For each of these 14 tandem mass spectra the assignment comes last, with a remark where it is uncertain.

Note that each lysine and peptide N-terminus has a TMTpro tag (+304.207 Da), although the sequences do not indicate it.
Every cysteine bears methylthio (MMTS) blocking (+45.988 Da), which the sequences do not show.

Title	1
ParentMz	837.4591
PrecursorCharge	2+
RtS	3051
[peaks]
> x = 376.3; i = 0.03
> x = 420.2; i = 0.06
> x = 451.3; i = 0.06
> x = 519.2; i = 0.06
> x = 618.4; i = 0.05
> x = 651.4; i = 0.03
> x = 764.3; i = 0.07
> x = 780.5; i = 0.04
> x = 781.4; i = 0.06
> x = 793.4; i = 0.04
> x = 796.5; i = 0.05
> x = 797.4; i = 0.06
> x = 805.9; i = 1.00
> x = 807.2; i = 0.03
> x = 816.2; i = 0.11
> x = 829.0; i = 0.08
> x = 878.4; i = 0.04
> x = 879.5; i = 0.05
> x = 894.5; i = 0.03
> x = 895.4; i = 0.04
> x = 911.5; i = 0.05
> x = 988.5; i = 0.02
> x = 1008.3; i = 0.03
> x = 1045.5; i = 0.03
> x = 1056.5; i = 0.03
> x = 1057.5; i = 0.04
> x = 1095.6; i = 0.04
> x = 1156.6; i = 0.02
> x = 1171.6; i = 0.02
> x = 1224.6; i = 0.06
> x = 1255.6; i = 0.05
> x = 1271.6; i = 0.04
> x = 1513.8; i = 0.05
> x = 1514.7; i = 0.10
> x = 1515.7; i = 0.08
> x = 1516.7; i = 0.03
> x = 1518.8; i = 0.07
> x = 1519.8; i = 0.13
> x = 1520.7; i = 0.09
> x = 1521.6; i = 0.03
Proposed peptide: DVVMEPTM[+15.9949]K (0.55); DVVM[+15.9949]EPTMK (0.35)
Taxon: Homo sapiens
Interpreted peaks for the first candidate: 420.2 is b1, 451.3 is y1, 519.2 is b2, 618.4 is b3, 796.5 is y4, 878.4 is b5, 1056.5 is y6

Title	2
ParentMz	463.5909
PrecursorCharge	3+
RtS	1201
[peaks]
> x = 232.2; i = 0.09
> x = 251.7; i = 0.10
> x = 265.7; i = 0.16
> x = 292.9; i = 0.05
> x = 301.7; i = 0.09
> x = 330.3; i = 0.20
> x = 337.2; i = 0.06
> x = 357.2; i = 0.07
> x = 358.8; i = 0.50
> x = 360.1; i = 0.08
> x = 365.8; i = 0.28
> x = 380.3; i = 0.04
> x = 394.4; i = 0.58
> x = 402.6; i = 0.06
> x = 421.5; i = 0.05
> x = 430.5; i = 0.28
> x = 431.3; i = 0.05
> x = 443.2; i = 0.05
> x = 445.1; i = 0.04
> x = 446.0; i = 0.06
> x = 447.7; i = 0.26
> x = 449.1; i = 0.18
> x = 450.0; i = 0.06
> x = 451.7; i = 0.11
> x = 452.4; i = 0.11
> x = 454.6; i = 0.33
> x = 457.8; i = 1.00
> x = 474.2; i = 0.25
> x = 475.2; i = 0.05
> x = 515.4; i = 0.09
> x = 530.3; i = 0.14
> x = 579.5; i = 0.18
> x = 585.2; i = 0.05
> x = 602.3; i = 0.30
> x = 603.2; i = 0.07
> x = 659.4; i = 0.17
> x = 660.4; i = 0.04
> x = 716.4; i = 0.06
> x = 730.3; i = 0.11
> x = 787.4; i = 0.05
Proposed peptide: QPQEAAVWR (0.80)
Interpreted peaks: 301.7 is y5++, 394.4 is b4++, 430.5 is y7++, 443.2 is y3-NH3, 457.8 is precursor-H2O+++, 530.3 is b2, 602.3 is y5, 603.2 is y5 isotope, 787.4 is b4

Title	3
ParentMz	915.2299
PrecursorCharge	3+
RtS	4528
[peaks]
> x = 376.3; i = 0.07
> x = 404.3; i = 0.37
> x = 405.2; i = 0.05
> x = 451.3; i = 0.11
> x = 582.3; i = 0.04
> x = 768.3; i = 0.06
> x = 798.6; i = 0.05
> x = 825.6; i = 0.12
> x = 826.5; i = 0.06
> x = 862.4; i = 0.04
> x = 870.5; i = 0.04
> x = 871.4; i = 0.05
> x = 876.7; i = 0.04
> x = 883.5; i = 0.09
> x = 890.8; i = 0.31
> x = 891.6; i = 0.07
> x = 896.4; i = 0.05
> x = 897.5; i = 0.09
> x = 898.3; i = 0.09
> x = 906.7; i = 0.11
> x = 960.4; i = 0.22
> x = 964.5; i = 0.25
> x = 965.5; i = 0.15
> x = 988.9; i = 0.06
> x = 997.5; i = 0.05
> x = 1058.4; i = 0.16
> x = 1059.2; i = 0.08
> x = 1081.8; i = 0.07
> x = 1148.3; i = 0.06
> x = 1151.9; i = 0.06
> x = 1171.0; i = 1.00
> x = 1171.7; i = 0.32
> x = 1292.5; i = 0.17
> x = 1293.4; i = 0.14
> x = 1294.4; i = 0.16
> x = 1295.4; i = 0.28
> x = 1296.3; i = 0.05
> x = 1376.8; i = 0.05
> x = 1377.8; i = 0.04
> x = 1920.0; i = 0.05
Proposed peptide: VPQPVPLIAQKPVGEMK (0.99)
PTMs: only the fixed ones | Calculated mass: 2742.6652 Da | Mass error: +1.0 ppm | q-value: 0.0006 | Taxon: Homo sapiens
Interpreted peaks: 376.3 is a1, 404.3 is b1, 405.2 is b1 isotope, 451.3 is y1, 582.3 is y2, 768.3 is y4, 798.6 is y9++, 825.6 is b5, 826.5 is b5 isotope, 890.8 is b11++, 960.4 is y12++, 964.5 is y6, 965.5 is y6 isotope, 988.9 is b13++, 1058.4 is y14++, 1081.8 is b15++, 1171.0 is y16++

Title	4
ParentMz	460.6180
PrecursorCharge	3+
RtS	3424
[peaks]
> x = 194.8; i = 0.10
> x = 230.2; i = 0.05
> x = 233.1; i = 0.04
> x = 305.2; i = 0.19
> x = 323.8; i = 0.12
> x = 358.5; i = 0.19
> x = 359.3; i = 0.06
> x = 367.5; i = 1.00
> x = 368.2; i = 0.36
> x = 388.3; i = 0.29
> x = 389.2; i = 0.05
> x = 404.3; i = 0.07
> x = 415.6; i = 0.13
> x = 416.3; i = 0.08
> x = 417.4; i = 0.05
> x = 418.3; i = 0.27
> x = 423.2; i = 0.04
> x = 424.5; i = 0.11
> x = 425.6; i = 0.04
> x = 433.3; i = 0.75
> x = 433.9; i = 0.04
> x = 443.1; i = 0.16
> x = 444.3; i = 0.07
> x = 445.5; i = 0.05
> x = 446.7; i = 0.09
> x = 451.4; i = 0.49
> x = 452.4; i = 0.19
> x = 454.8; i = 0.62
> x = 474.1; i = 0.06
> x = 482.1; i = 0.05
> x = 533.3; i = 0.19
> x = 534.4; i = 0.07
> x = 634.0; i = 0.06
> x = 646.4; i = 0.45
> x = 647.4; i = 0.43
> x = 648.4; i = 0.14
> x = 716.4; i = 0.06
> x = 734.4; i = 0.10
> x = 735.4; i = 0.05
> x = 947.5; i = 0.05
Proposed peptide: VEEAPVK (0.95)
PTMs: only the fixed ones | Calculated mass: 1378.8317 Da | Mass error: +0.3 ppm | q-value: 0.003 | Taxon: Homo sapiens
Interpreted peaks: 358.5 is b4-H2O++, 367.5 is b4++, 404.3 is b1, 424.5 is y5++, 433.3 is y1-H2O, 451.4 is y1, 452.4 is y1 isotope, 454.8 is precursor-H2O+++, 533.3 is b2, 534.4 is b2 isotope

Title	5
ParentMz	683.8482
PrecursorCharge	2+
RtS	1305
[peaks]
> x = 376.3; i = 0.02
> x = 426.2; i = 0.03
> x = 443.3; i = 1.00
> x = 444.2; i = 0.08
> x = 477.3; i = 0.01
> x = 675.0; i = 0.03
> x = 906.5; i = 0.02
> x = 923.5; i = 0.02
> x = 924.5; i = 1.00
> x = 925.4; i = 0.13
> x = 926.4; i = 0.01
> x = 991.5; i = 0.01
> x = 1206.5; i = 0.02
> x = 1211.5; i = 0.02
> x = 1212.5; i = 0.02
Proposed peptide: ATGSTSDPGNR (0.90)
PTMs: only the fixed ones | Calculated mass: 1365.6809 Da | Mass error: +0.7 ppm | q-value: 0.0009 | Taxon: Homo sapiens
Interpreted peaks: 376.3 is b1, 426.2 is y4-NH3, 443.3 is y4, 444.2 is y4 isotope, 477.3 is b2, 675.0 is precursor-H2O++, 906.5 is b7-H2O, 924.5 is b7, 925.4 is b7 isotope, 991.5 is y10

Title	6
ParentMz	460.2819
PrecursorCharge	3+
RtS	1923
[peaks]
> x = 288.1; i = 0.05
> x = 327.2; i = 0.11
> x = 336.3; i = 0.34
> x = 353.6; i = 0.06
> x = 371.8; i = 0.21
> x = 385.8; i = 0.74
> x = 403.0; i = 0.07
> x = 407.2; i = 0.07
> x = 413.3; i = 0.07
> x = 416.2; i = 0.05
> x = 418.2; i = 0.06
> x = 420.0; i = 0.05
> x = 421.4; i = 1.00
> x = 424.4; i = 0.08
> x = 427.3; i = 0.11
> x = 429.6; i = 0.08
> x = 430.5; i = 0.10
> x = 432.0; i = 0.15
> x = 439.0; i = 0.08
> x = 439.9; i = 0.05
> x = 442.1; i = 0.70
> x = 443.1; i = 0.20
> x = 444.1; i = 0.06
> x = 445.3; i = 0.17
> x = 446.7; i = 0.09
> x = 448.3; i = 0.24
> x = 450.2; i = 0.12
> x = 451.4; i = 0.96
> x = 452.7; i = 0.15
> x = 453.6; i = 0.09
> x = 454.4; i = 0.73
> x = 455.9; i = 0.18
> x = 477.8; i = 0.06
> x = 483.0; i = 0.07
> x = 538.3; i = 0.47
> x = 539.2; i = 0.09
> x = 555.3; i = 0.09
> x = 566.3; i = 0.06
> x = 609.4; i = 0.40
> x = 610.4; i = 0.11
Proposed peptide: HASAVASK (0.95)
PTMs: only the fixed ones | Calculated mass: 1377.8225 Da | Mass error: +1.0 ppm | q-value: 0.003 | Taxon: Homo sapiens
Interpreted peaks: 327.2 is b4-H2O++, 336.3 is b4++, 385.8 is b5++, 421.4 is b6++, 442.1 is b1, 443.1 is b1 isotope, 451.4 is y1, 454.4 is precursor-H2O+++, 455.9 is b7-H2O++, 538.3 is y2, 539.2 is y2 isotope, 609.4 is y3, 610.4 is y3 isotope

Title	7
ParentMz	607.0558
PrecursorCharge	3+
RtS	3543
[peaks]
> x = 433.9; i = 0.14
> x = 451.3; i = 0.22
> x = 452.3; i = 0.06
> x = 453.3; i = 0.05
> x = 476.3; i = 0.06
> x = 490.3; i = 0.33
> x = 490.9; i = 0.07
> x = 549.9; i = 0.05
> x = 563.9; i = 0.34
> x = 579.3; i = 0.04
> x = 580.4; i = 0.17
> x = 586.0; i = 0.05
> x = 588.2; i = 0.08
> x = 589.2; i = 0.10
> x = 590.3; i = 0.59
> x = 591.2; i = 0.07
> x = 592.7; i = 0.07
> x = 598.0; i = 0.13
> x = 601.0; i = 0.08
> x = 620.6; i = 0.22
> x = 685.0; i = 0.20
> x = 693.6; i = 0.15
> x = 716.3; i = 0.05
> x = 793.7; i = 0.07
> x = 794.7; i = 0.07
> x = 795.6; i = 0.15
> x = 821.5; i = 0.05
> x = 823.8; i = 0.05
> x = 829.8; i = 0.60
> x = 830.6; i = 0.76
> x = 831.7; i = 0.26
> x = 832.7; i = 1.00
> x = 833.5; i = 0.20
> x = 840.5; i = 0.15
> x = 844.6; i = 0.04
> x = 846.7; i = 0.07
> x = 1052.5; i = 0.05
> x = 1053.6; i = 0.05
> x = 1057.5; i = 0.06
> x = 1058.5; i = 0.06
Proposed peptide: KEIFIEK (0.99)
PTMs: only the fixed ones | Calculated mass: 1818.1437 Da | Mass error: +1.1 ppm | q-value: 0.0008 | Taxon: Homo sapiens
Interpreted peaks: 433.9 is b2++, 451.3 is y1, 452.3 is y1 isotope, 490.3 is b3++, 563.9 is b4++, 580.4 is y2, 601.0 is precursor-H2O+++, 620.6 is b5++, 685.0 is b6++, 693.6 is y3, 840.5 is y4

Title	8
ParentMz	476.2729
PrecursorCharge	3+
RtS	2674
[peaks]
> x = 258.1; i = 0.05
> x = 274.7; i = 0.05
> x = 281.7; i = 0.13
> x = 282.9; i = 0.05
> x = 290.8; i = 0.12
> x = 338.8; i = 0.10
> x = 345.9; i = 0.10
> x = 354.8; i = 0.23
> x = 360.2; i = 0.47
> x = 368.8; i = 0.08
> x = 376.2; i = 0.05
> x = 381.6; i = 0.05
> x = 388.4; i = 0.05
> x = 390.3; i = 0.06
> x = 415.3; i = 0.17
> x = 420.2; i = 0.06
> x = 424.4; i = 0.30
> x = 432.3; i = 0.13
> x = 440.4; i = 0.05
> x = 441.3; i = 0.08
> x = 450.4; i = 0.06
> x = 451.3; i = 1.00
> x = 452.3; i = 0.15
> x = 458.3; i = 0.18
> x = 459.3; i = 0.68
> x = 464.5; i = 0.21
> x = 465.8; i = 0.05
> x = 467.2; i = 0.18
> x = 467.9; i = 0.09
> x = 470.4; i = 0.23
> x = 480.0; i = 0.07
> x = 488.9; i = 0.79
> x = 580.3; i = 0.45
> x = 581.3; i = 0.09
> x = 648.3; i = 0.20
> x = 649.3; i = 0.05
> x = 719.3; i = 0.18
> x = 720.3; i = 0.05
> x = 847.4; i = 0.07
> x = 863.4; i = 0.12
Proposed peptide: DLDAQEK (0.99)
PTMs: only the fixed ones | Calculated mass: 1425.7961 Da | Mass error: +0.6 ppm | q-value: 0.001 | Taxon: Homo sapiens
Interpreted peaks: 290.8 is y2++, 354.8 is y3++, 360.2 is b4++, 390.3 is y4++, 415.3 is b5-H2O++, 420.2 is b1, 424.4 is b5++, 451.3 is y1, 452.3 is y1 isotope, 470.4 is precursor-H2O+++, 480.0 is b6-H2O++, 488.9 is b6++, 580.3 is y2, 581.3 is y2 isotope, 648.3 is b3, 649.3 is b3 isotope, 719.3 is b4, 720.3 is b4 isotope, 847.4 is b5

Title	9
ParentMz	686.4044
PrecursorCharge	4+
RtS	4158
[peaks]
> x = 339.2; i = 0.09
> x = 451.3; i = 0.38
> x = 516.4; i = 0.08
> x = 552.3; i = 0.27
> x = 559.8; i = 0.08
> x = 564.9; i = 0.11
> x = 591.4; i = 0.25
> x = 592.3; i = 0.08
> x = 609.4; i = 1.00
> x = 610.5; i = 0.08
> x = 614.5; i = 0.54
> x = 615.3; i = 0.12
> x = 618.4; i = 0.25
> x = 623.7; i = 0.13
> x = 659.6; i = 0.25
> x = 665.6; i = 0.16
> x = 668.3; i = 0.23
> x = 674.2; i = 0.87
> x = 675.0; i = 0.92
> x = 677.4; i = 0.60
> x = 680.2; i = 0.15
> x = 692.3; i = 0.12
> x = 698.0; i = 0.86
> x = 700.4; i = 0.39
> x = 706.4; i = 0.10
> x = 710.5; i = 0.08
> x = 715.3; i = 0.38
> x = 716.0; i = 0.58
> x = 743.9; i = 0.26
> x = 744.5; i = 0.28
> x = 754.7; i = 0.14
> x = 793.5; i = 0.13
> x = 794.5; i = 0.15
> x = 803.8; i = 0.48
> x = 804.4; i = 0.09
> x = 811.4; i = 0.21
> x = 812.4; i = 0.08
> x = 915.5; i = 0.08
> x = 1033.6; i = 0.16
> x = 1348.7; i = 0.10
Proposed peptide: TPLSQSMSVLPTSKPEK (0.90)
PTMs: only the fixed ones | Calculated mass: 2741.5819 Da | Mass error: +2.4 ppm | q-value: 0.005 | Taxon: Homo sapiens
Interpreted peaks: 339.2 is y3++, 451.3 is y1, 609.4 is y11+++ or b9-H2O++, 618.4 is b9++, 675.0 is b10++, 677.4 is y3, 698.0 is y7++, 754.7 is y8++, 803.8 is y9++, 1033.6 is b14++, 1348.7 is b10

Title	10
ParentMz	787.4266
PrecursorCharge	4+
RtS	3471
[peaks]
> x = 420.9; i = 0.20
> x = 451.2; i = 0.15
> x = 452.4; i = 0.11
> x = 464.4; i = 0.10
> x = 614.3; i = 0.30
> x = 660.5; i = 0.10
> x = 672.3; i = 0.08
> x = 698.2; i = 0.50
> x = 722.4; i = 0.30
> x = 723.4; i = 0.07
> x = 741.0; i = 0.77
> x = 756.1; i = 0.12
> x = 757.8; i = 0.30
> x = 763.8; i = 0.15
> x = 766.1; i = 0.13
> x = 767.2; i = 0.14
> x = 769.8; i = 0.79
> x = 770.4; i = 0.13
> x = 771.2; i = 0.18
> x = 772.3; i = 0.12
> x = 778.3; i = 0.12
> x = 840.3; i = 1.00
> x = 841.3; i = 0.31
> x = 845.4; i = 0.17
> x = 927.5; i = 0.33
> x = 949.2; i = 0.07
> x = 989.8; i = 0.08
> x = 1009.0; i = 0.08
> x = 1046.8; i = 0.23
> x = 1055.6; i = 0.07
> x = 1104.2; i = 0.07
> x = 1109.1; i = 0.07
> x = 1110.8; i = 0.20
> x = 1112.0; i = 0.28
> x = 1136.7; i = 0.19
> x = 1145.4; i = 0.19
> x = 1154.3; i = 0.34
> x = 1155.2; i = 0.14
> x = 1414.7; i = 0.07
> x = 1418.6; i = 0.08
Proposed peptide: KHQELQAM[+15.9949]QMELQSPEYK (0.90); KHQELQAMQM[+15.9949]ELQSPEYK (0.10)
PTMs: oxidation on M8 | Calculated mass: 3145.6722 Da | Mass error: +1.6 ppm | Taxon: Homo sapiens
Interpreted peaks for the first candidate: 420.9 is y4++, 451.2 is y1, 464.4 is y5++, 614.3 is y2, 660.5 is b11+++, 698.2 is b12+++, 722.4 is b7++, 741.0 is b13+++, 769.8 is b14+++ or y10-H2O++, 840.3 is y4, 841.3 is y4 isotope, 927.5 is y5, 989.8 is b11++, 1009.0 is y14++, 1046.8 is b12++, 1055.6 is y6, 1110.8 is b13++, 1154.3 is b14++

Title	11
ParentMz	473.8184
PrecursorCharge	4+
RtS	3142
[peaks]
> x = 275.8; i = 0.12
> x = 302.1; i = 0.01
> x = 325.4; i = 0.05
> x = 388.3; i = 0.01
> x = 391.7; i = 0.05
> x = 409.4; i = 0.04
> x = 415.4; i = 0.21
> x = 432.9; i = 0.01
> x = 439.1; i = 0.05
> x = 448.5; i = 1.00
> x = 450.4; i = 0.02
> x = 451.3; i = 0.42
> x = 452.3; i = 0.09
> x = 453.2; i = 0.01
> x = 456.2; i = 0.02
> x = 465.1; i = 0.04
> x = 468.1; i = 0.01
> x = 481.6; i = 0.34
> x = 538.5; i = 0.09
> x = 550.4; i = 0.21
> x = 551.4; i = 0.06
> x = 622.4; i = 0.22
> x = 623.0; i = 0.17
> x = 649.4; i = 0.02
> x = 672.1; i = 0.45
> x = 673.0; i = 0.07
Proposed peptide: KVAPAPAVVK (0.90)
PTMs: only the fixed ones | Calculated mass: 1891.2440 Da | Mass error: +0.2 ppm | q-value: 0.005 | Taxon: Homo sapiens
Interpreted peaks: 275.8 is y2++, 325.4 is y3++, 409.4 is y5++, 451.3 is y1, 452.3 is y1 isotope, 538.5 is b5++, 550.4 is y2, 551.4 is y2 isotope, 622.4 is b7++, 672.1 is b8++

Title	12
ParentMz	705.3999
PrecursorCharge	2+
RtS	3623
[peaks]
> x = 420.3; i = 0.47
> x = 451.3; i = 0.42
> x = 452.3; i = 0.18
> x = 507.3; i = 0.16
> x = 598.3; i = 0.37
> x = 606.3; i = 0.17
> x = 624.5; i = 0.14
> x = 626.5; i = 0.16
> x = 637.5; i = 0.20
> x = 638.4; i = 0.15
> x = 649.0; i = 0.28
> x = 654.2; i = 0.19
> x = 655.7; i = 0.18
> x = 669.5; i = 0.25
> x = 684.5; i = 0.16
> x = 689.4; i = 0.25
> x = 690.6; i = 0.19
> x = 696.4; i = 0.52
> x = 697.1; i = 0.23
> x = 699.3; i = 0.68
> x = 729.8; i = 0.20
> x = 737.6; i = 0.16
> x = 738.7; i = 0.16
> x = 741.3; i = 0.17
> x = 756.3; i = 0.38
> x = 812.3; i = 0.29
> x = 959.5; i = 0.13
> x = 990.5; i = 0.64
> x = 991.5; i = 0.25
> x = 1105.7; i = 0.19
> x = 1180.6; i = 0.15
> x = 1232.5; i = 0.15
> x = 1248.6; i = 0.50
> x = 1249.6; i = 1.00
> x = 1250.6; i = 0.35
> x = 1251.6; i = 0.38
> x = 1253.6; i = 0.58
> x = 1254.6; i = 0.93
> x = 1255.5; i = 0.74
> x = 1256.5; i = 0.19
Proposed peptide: DSFSAFK (0.99)
PTMs: only the fixed ones | Calculated mass: 1408.7848 Da | Mass error: +0.3 ppm | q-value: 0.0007 | Taxon: Homo sapiens
Interpreted peaks: 420.3 is b1, 451.3 is y1, 452.3 is y1 isotope, 507.3 is b2, 598.3 is y2, 654.2 is b3, 669.5 is y3, 696.4 is precursor-H2O++, 741.3 is b4, 756.3 is y4, 812.3 is b5, 959.5 is b6, 990.5 is y6, 991.5 is y6 isotope

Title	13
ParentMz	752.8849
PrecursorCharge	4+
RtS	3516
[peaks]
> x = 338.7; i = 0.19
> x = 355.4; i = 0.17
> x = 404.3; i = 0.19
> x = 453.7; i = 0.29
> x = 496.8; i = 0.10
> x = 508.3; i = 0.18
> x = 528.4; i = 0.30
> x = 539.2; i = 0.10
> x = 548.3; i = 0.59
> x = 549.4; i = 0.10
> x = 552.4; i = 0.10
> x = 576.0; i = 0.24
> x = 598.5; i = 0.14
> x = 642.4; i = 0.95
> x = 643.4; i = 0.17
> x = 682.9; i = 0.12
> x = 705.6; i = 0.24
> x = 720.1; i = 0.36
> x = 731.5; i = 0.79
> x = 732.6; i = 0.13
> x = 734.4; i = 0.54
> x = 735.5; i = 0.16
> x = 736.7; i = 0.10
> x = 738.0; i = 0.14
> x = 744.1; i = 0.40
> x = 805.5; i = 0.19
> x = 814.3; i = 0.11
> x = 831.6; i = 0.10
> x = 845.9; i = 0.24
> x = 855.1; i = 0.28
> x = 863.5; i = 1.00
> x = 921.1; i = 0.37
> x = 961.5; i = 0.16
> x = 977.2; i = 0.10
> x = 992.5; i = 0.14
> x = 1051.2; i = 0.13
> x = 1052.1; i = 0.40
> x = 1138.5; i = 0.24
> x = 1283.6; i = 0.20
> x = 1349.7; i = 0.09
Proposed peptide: AYHMVCLDPDM[+15.9949]EKAPEGK (0.99)
PTMs: oxidation on M11 | Calculated mass: 3007.5097 Da | Mass error: +0.3 ppm | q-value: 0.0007 | Taxon: Homo sapiens
Interpreted peaks: 338.7 is b3++, 404.3 is b4++, 453.7 is b5++, 508.3 is y2, 528.4 is b6++, 539.2 is b2, 576.0 is y10+++ or b7-H2O++, 642.4 is b8++, 734.4 is y4, 735.5 is y4 isotope, 805.5 is y5, 863.5 is y10++, 921.1 is y11++, 1052.1 is y13++, 1138.5 is b14++, 1283.6 is b8, 1349.7 is y7-NH3

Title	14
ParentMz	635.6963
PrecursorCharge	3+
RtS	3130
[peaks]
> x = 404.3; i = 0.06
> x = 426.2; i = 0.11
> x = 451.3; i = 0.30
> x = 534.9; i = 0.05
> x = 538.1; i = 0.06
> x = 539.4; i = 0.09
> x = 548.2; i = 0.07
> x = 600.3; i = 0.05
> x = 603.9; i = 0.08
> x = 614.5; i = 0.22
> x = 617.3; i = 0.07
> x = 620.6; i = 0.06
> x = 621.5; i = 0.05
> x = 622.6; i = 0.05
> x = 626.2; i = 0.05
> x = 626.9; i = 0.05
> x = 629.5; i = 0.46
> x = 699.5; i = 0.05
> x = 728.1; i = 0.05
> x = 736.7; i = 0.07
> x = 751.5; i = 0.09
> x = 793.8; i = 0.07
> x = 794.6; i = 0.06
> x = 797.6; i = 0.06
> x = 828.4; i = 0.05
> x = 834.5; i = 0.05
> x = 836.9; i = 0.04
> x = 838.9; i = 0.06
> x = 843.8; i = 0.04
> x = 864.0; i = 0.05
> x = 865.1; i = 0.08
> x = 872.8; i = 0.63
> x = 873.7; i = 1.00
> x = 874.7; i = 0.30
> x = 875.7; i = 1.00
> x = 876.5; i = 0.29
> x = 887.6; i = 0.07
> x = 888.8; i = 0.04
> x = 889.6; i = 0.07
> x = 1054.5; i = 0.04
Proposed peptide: VQYRPEEFTK (0.98)
PTMs: only the fixed ones | Calculated mass: 1904.0653 Da | Mass error: +0.9 ppm | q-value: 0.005 | Taxon: Homo sapiens
Interpreted peaks: 404.3 is b1, 426.2 is b4++, 451.3 is y1, 539.4 is b6++, 603.9 is b7++, 629.5 is precursor-H2O+++, 699.5 is y3, 728.1 is b9++, 751.5 is y9++, 828.4 is y4, 834.5 is b4-NH3, 1054.5 is y6

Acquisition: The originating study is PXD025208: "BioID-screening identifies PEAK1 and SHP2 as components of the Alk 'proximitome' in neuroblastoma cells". Sample: Homo sapiens. Enzyme used for proteolysis: trypsin. These are CID spectra acquired on Orbitrap Fusion Lumos. Fragment m/z values are accurate only to about 0.5.